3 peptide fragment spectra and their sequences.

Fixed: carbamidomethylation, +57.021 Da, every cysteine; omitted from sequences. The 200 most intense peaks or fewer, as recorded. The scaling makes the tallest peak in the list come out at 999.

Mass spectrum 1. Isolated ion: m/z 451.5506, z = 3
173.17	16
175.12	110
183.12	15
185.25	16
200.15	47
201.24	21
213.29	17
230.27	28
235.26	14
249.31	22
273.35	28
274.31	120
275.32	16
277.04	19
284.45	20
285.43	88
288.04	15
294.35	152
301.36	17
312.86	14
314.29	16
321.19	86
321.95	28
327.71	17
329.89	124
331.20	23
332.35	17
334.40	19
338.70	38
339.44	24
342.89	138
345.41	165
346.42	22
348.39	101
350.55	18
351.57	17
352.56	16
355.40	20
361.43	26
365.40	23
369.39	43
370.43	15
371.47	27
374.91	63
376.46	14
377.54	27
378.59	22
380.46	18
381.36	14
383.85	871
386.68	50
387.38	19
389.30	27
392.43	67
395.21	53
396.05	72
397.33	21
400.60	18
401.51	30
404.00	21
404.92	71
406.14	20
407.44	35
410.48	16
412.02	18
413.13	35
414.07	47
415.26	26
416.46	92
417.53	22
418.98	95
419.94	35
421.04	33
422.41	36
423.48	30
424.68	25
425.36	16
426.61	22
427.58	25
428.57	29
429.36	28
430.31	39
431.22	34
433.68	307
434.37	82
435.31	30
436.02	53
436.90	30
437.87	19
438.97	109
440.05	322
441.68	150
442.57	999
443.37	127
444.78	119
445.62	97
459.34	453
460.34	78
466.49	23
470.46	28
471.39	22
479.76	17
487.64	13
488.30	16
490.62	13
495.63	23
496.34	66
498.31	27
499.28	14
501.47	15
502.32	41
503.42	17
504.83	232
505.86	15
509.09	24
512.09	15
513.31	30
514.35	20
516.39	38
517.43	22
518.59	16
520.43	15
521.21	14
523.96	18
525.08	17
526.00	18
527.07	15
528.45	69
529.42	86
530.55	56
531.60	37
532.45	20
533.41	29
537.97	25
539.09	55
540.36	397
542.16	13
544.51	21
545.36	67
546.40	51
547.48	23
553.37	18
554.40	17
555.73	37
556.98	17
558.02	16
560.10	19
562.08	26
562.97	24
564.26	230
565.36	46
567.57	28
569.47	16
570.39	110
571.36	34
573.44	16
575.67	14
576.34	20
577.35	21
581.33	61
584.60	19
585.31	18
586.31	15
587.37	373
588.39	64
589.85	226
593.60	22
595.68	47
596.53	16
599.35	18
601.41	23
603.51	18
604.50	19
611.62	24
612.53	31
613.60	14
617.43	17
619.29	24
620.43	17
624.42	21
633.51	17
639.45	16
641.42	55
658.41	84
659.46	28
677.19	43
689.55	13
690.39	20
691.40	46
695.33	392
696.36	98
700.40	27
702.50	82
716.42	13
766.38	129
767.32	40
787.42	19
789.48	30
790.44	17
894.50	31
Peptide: HPEAEMAQNAVR
Certainty: 99%
Runners-up: nothing close
Backbone bonds with an ion: 7 of 11
Measured neutral mass: 1351.630 Da
Annotation: 175.12 y1, 274.31 y2, 294.35 y5++, 329.89 y6++, 345.41 y3, 348.39 b6++, 383.85 b7++, 438.97 b8-H2O++, 459.34 y4, 460.34 y4 isotope, 504.83 b9++, 540.36 b10++, 564.26 b5, 565.36 b5 isotope, 570.39 y5-NH3, 571.36 y5-NH3 isotope, 587.37 y5, 588.39 y5 isotope, 589.85 b11++, 658.41 y6, 659.46 y6 isotope, 695.33 b6, 696.36 b6 isotope, 766.38 b7, 767.32 b7 isotope, 789.48 y7, 790.44 y7 isotope, 894.50 b8

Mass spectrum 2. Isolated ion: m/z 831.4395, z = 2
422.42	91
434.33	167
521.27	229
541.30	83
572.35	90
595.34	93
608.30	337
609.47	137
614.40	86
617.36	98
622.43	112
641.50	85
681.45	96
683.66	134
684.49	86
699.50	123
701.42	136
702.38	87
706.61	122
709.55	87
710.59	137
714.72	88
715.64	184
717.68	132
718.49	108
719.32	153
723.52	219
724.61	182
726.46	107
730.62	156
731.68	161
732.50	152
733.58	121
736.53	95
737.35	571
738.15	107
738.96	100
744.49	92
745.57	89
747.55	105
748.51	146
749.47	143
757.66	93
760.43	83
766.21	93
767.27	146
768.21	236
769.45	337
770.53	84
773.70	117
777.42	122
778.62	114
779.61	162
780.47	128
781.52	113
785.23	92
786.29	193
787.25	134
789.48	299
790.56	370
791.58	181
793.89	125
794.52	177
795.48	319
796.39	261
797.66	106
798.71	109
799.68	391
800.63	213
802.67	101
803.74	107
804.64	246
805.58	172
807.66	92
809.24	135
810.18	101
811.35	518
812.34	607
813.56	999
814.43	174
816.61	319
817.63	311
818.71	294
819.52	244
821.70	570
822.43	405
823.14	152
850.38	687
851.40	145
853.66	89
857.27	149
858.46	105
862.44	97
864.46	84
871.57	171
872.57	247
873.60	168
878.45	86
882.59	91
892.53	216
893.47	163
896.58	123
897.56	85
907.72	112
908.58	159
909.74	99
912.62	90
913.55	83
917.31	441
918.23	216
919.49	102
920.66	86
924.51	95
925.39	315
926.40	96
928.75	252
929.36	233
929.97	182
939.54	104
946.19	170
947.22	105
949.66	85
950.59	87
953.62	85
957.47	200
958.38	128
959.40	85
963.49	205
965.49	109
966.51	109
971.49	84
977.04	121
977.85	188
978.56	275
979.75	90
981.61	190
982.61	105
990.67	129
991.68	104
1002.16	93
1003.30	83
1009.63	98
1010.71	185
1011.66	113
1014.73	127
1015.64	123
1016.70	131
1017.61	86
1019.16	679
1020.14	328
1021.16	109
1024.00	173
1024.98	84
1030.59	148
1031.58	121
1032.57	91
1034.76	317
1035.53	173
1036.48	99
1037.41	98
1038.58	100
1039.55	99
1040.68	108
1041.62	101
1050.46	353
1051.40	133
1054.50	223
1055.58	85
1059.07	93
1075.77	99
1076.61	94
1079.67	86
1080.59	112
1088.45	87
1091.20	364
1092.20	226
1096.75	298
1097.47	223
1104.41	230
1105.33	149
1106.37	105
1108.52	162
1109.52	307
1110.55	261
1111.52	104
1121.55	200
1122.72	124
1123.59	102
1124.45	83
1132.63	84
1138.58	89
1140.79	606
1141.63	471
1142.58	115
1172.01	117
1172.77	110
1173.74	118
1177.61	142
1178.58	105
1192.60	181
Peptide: LNLEAASLLESSGTTR
Certainty: 99%
Runners-up: nothing close
Backbone bonds with an ion: 9 of 15
Measured neutral mass: 1660.864 Da
Annotation: 434.33 y4, 521.27 y5, 541.30 b5, 608.30 y6, 609.47 y6 isotope, 737.35 y7, 738.15 y7 isotope, 812.34 b8, 822.43 precursor-H2O++, 850.38 y8, 851.40 y8 isotope, 925.39 b9, 926.40 b9 isotope, 963.49 y9, 1050.46 y10, 1051.40 y10 isotope, 1054.50 b10, 1055.58 b10 isotope, 1121.55 y11, 1122.72 y11 isotope, 1192.60 y12

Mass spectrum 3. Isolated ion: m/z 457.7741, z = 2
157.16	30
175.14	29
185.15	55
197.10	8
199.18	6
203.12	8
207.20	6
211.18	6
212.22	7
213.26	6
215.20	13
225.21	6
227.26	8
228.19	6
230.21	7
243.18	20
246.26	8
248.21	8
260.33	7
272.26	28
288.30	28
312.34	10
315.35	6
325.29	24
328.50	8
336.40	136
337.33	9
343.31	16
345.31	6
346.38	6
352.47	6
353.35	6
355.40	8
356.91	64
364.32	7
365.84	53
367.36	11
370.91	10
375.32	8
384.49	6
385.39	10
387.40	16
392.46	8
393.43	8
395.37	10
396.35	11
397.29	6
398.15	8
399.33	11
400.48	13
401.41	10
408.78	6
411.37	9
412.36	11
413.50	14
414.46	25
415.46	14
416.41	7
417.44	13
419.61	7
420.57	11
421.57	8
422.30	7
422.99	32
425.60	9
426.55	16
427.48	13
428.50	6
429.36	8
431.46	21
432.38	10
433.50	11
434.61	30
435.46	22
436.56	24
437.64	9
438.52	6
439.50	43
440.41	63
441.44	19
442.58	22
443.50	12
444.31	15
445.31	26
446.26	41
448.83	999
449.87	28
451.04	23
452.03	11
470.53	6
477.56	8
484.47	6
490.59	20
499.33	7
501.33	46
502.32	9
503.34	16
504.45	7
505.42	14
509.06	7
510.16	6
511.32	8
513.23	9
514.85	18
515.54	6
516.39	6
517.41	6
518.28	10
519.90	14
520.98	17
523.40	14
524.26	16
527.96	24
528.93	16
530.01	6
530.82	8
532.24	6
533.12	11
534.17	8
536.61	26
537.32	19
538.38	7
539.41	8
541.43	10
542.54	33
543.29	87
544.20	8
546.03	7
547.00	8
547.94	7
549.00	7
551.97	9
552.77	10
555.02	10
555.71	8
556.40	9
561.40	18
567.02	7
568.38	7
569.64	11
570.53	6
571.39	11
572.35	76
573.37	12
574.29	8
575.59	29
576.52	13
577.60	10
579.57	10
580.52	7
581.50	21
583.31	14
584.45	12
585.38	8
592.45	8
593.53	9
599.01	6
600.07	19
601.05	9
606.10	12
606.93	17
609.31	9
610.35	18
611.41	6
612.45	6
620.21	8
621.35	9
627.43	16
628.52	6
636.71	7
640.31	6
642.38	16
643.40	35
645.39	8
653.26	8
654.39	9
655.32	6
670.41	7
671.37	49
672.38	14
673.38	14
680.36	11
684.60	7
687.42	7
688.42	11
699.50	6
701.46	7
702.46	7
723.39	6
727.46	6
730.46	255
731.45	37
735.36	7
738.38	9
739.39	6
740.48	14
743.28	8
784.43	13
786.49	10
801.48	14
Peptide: LASAANVIR
Certainty: 99%
Runners-up: nothing close
Backbone bonds with an ion: 6 of 8
Measured neutral mass: 913.534 Da
Annotation: 175.14 y1, 185.15 b2, 272.26 b3, 288.30 y2, 325.29 b4-H2O, 365.84 y7++, 448.83 precursor-H2O++, 501.33 y4, 502.32 y4 isotope, 572.35 y5, 573.37 y5 isotope, 643.40 y6, 730.46 y7, 731.45 y7 isotope

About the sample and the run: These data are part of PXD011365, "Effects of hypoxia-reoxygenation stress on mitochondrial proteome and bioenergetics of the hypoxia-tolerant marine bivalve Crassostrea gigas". organism=Magallana gigas. Sample details: material: gill mitochondria; extract: phosphoprotein-enriched mitochondrial proteins. Protein cleavage by trypsin. Fragment tolerance: 0.5 m/z.